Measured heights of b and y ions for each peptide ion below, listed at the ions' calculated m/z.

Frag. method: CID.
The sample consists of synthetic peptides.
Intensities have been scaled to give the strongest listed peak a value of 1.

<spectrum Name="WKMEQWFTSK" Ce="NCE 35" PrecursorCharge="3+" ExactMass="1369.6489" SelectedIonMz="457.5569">
<masses>147.1128 158.0944 234.1448 241.6341 288.1360 315.1815 335.1925 352.1653 398.7030 445.2049 446.2220 482.2609 518.7391 528.7446 569.2629 575.2646 592.7921 612.7789 668.3402 703.3232 796.3988 889.4025</masses>
<heights>0.03 0.04 0.04 0.07 0.03 0.04 0.38 0.20 0.06 0.17 1.00 0.50 0.03 0.10 0.02 0.06 0.29 0.05 0.34 0.10 0.01 0.02</heights>
<label>"y1" "b2++" "y2" "y4++" "b4++" "b2" "y3" "b5++" "y6++" "b6++" "b3" "y4" "b7++" "y8++" "b8++" "b4" "y9++" "b9++" "y5" "b5" "y6" "b6"</label>
</spectrum>

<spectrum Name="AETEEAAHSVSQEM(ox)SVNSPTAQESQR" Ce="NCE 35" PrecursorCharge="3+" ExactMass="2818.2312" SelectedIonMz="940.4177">
<masses>303.1775 390.2096 431.1772 458.7278 502.2438 519.2521 556.7463 559.2653 560.2198 608.7994 620.7756 631.2570 647.3107 652.3155 685.2969 702.2941 718.3478 725.8332 758.8146 790.3545 802.3307 819.3955 839.3530 851.8649 854.3838 897.8998 908.8864 916.4483 926.3850 952.4023 990.9500 1000.9287 1003.4803 1025.4534 1051.4525 1059.4795 1086.9711 1094.9980 1112.4855 1117.5232 1130.5166 1151.0004 1195.0378 1215.5217 1216.5917 1240.5441 1259.0377 1259.5592 1303.6237 1310.0830 1323.0670 1369.5867 1516.6221 1603.6541 1702.7224 1816.7654 1903.7975</masses>
<heights>0.01 0.13 0.01 0.07 0.06 0.14 0.02 0.02 0.02 0.03 0.02 0.03 0.24 0.05 0.07 0.04 0.23 0.07 0.24 0.08 0.09 0.06 0.08 0.17 0.13 0.27 0.57 1.00 0.08 0.16 0.03 0.01 0.52 0.29 0.12 0.04 0.11 0.05 0.10 0.71 0.02 0.22 0.03 0.23 0.16 0.14 0.04 0.07 0.07 0.01 0.17 0.11 0.04 0.03 0.06 0.02 0.03</heights>
<label>"y2" "y3" "b4" "y8++" "y9++" "y4" "b11++" "y10++" "b5" "y11++" "b12++" "b6" "y5" "y12++" "b13++" "b7" "y6" "y13++" "b14++" "y14++" "b15++" "y7" "b8" "b16++" "y15++" "y16++" "b17++" "y8" "b9" "b18++" "y18++" "b19++" "y9" "b10" "b20++" "y19++" "b21++" "y20++" "b11" "y10" "y21++" "b22++" "y22++" "b23++" "y11" "b12" "b24++" "y23++" "y12" "y24++" "b25++" "b13" "b14" "b15" "b16" "b17" "b18"</label>
</spectrum>

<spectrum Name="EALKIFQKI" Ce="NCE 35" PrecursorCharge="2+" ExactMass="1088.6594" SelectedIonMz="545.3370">
<masses>201.0870 221.6366 260.1969 268.1656 314.1711 388.2554 388.7551 442.2660 445.2971 479.7896 480.8157 535.3239 555.3501 648.4079 702.4185 776.5029 830.4771 889.5870 958.5720</masses>
<heights>0.15 0.03 0.42 0.06 0.09 0.24 0.12 0.09 0.39 1.00 0.39 0.48 0.15 0.76 0.18 0.36 0.55 0.15 0.12</heights>
<label>"b2" "b4++" "y2" "y4++" "b3" "y3" "y6++" "b4" "y7++" "b8++" "y8++" "y4" "b5" "y5" "b6" "y6" "b7" "y7" "b8"</label>
</spectrum>

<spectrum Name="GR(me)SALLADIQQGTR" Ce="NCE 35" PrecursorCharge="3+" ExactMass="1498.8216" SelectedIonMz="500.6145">
<masses>175.1190 228.1455 231.1270 250.1530 276.1666 295.1562 306.6950 315.1775 333.1881 342.2136 351.6983 386.2146 399.7271 409.2118 444.7303 456.2691 461.2467 520.2984 557.8144 584.3276 589.3052 593.3329 612.3828 636.8489 663.3622 683.4199 702.3893 721.9073 798.4468 817.4163 888.4534 911.5309 1039.5895</masses>
<heights>0.04 0.02 0.03 0.01 0.09 0.10 0.07 0.03 0.31 0.21 0.09 0.03 0.23 0.14 0.16 1.00 0.38 0.31 0.02 0.33 0.56 0.01 0.25 0.08 0.14 0.16 0.07 0.03 0.20 0.11 0.02 0.07 0.02</heights>
<label>"y1" "b2" "y4++" "b5++" "y2" "y5++" "b6++" "b3" "y3" "b7++" "y6++" "b4" "b8++" "y7++" "y8++" "b9++" "y4" "b10++" "y10++" "b11++" "y5" "y11++" "b6" "y12++" "b13++" "b7" "y6" "y13++" "b8" "y7" "y8" "b9" "b10"</label>
</spectrum>

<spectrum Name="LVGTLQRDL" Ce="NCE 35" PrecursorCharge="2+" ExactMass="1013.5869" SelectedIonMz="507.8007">
<masses>213.1598 247.1288 270.1812 322.6899 371.2289 384.7400 401.7245 403.2299 442.2534 451.2587 484.3130 531.2885 612.3715 644.3726 745.4203 768.4727 802.4418 883.4996 901.5101</masses>
<heights>0.24 0.03 0.02 0.02 0.07 0.02 0.08 0.11 0.21 0.11 0.15 0.22 0.03 0.18 0.06 0.05 1.00 0.03 0.03</heights>
<label>"b2" "y2" "b3" "y5++" "b4" "b7++" "y7++" "y3" "b8++" "y8++" "b5" "y4" "b6" "y5" "y6" "b7" "y7" "b8" "y8"</label>
</spectrum>

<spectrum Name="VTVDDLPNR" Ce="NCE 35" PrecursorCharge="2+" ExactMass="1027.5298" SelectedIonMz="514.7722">
<masses>175.1190 201.1234 289.1619 386.2146 415.2187 465.2380 499.2987 530.2457 614.3256 643.3297 729.3526 828.4210 854.4254 929.4687</masses>
<heights>0.02 0.25 0.02 0.67 0.40 0.13 0.19 0.11 0.23 0.19 0.57 1.00 0.01 0.07</heights>
<label>"y1" "b2" "y2" "y3" "b4" "y8++" "y4" "b5" "y5" "b6" "y6" "y7" "b8" "y8"</label>
</spectrum>

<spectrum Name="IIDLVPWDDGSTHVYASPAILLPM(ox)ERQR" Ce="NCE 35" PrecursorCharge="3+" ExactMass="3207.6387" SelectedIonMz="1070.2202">
<masses>342.2024 455.2864 554.3548 830.9456 832.4094 880.4798 1043.0491 1129.0734 1186.5868 1279.6265 1328.1528 1377.6870 1491.7426</masses>
<heights>0.02 0.03 0.04 0.02 0.01 0.02 0.02 0.04 0.03 0.02 1.00 0.04 0.02</heights>
<label>"b3" "b4" "b5" "y14++" "y6" "y15++" "y18++" "y20++" "y21++" "y22++" "y23++" "y24++" "y26++"</label>
</spectrum>

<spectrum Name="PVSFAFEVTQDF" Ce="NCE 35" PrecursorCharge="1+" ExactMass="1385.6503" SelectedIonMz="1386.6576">
<masses>409.1718 502.2660 510.2195 649.3344 778.3770 877.4454 885.3989 978.4931 1106.5516 1221.5786 1289.6049</masses>
<heights>0.05 0.14 0.11 0.14 0.46 1.00 0.06 0.69 0.28 0.40 0.11</heights>
<label>"y3" "b5" "y4" "b6" "b7" "b8" "y7" "b9" "b10" "b11" "y11"</label>
</spectrum>

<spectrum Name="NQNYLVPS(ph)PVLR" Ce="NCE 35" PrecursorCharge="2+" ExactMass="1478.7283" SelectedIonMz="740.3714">
<masses>243.1088 288.2030 357.1517 387.2714 424.2255 480.7675 484.3242 520.2150 619.3207 633.2991 651.3226 683.3500 732.3675 748.3753 829.4203 847.4437 960.5278 996.4186 1093.4714 1123.5911 1192.5398 1237.6340 1305.6239 1365.6926</masses>
<heights>0.13 0.04 0.10 0.30 0.03 0.06 0.20 0.23 0.11 0.35 0.64 0.20 0.95 1.00 0.05 0.55 0.27 0.02 0.21 0.13 0.06 0.13 0.15 0.02</heights>
<label>"b2" "y2" "b3" "y3" "y7++" "y8++" "y4" "b4" "y10++" "b5" "y5" "y11++" "b6" "y6" "b7" "y7" "y8" "b8" "b9" "y9" "b10" "y10" "b11" "y11"</label>
</spectrum>

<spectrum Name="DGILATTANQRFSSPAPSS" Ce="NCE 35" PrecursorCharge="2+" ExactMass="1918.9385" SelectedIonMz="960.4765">
<masses>286.1397 290.1347 361.1718 399.2238 458.2245 470.2609 545.2566 571.3086 624.8020 632.2886 672.3563 675.3259 688.3519 725.8497 731.8679 743.3934 761.3682 779.3570 780.3943 815.9128 817.9103 857.4363 864.4392 874.4523 902.9630 907.9552 935.4581 985.4949 1063.5167 1141.5961 1177.5596 1248.5967 1288.6644 1349.6444 1375.6964 1450.6921 1462.7285 1521.7292 1630.8184 1634.8132</masses>
<heights>0.02 0.27 0.03 0.03 0.53 0.06 0.39 0.05 0.01 0.10 0.04 0.01 0.01 0.10 0.02 0.10 0.06 0.23 0.09 0.16 0.09 0.05 0.06 0.03 0.11 0.28 0.29 0.09 0.14 0.34 0.37 0.20 0.39 0.19 0.71 0.20 1.00 0.10 0.72 0.02</heights>
<label>"b3" "y3" "y4" "b4" "y5" "b5" "y6" "b6" "y12++" "y7" "b7" "y13++" "b13++" "y14++" "b14++" "b8" "y15++" "y8" "b15++" "b16++" "y16++" "b9" "b17++" "y17++" "y18++" "b18++" "y9" "b10" "y10" "b11" "y11" "y12" "b12" "y13" "b13" "y14" "b14" "y15" "b16" "y16"</label>
</spectrum>

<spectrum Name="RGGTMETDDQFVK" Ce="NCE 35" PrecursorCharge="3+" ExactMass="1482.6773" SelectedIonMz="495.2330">
<masses>147.1128 246.1812 316.6447 367.1685 372.1990 376.1847 393.2496 424.6820 426.7085 482.1955 503.2395 521.3082 546.2247 607.2739 619.7590 632.2820 636.3351 669.2932 733.3298 751.3621 852.4098 963.3836</masses>
<heights>0.08 0.03 0.11 0.16 0.11 0.05 0.05 0.08 0.26 0.13 0.13 0.05 0.08 0.03 0.18 0.21 0.13 1.00 0.03 0.16 0.13 0.03</heights>
<label>"y1" "y2" "b6++" "b7++" "b4" "y6++" "y3" "b8++" "y7++" "b9++" "b5" "y4" "b10++" "y10++" "b11++" "b6" "y5" "b12++" "b7" "y6" "y7" "b9"</label>
</spectrum>

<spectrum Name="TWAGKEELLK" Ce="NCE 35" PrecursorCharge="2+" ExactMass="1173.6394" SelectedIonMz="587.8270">
<masses>260.1969 288.1343 359.1714 373.2809 408.7449 416.1928 444.2635 502.3235 514.7742 537.3031 544.2878 631.3661 673.3304 759.4611 802.3730 816.4825 887.5197 915.4570 1028.5411</masses>
<heights>0.27 0.29 0.06 0.06 0.02 0.01 0.24 0.06 0.02 0.22 0.02 0.11 0.04 0.06 0.05 0.36 1.00 0.08 0.13</heights>
<label>"y2" "b2" "b3" "y3" "y7++" "b4" "y8++" "y4" "b9++" "y9++" "b5" "y5" "b6" "y6" "b7" "y7" "y8" "b8" "b9"</label>
</spectrum>

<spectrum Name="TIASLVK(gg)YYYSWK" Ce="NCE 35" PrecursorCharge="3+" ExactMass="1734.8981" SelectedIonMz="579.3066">
<masses>215.1390 420.2242 625.8138 725.8719 746.3508 761.3904 909.4141</masses>
<heights>0.04 0.01 0.03 0.02 0.02 1.00 0.02</heights>
<label>"b2" "y3" "y8++" "y10++" "y5" "y11++" "y6"</label>
</spectrum>

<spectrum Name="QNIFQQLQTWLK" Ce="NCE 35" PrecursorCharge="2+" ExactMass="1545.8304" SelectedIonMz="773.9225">
<masses>243.1088 260.1969 356.1928 446.2762 458.7662 503.2613 522.7955 547.3239 596.3297 631.3198 652.8717 675.3824 709.8932 759.3784 788.4665 872.4625 916.5251 1000.5211 1044.5836 1101.5687 1191.6521 1287.6481 1304.7361 1400.7321 1418.7791</masses>
<heights>0.04 0.18 0.21 0.37 0.01 0.14 0.04 0.99 0.40 0.12 0.08 0.76 0.14 0.12 0.74 0.15 1.00 0.23 0.79 0.11 0.77 0.17 0.22 0.17 0.02</heights>
<label>"b2" "y2" "b3" "y3" "y7++" "b4" "y8++" "y4" "y9++" "b5" "y10++" "y5" "y11++" "b6" "y6" "b7" "y7" "b8" "y8" "b9" "y9" "b10" "y10" "b11" "y11"</label>
</spectrum>